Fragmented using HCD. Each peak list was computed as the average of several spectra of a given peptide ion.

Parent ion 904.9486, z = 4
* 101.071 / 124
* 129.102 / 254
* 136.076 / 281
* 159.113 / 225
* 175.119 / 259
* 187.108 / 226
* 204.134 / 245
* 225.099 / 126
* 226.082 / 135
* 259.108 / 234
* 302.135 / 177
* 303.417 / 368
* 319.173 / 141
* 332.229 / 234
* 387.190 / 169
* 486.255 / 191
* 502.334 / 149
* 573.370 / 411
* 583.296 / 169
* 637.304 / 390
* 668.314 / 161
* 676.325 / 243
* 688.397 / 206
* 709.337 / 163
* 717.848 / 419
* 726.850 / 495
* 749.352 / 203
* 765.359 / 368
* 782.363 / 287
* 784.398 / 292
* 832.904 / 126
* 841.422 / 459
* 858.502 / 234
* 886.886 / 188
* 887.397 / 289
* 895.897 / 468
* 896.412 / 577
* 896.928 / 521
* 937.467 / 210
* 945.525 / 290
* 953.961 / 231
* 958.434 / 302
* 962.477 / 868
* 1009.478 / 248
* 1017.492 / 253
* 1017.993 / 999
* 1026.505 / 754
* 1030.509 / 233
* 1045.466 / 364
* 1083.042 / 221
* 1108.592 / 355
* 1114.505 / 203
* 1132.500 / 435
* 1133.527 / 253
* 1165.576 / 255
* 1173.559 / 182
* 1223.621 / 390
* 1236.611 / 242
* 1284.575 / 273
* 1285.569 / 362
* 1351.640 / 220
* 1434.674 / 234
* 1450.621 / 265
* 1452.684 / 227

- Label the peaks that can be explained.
  204.134 = y2 +GK, 332.229 = y3 +K, 502.334 = y5 +GI, 573.370 = y6 +A, 688.397 = y7 +D, 858.502 = y9 +GL, 945.525 = y10 +S, 1108.592 = y11 +Y, 1223.621 = y12 +D, 784.398 = y16^2, 841.422 = y17^2 +N, 962.477 = y19^2 +NQ, 1026.505 = y20^2 +Q, 1083.042 = y21^2 +I, 187.108 = b2 +VS, 302.135 = b3 +D, 486.255 = b5 +AI, 937.467 = b9, 1165.576 = b11 +ID, 583.296 = b11^2, 1236.611 = b12 +A, 1351.640 = b13 +D, 676.325 = b13^2, 1452.684 = b14 +T, 726.850 = b14^2, 129.102 = y1-H2O, 832.904 = y17-NH3^2, 896.928 = y18-NH3^2, 953.961 = y19-NH3^2, 1017.492 = y20-H2O^2, 1017.993 = y20-NH3^2, 1434.674 = b14-H2O, 717.848 = b14-H2O^2, 159.113 = a2, 225.099 = int SH, 259.108 = int NSG, 387.190 = int SDAI, 101.071 = imm(Q), 136.076 = imm(Y)

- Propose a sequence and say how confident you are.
  VSDAILSHNIDADTIQNQNSGTVDYSGLDAGIKGK, 0.99

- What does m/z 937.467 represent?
  The ion b9 gives the peak at m/z 937.467; it corresponds to the first 9 residues (VSDAILSHN), charge 1+.

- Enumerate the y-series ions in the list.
  y2, y3, y5, y6, y7, y9, y10, y11, y12, y16, y17, y19, y20 and y21.

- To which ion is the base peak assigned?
  It is y20-NH3^2 at m/z 1017.993: the last 20 residues (QNQNSGTVDYSGLDAGIKGK), charge 2+ after loss of ammonia.

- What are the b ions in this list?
  b2, b3, b5, b9, b11, b12, b13 and b14.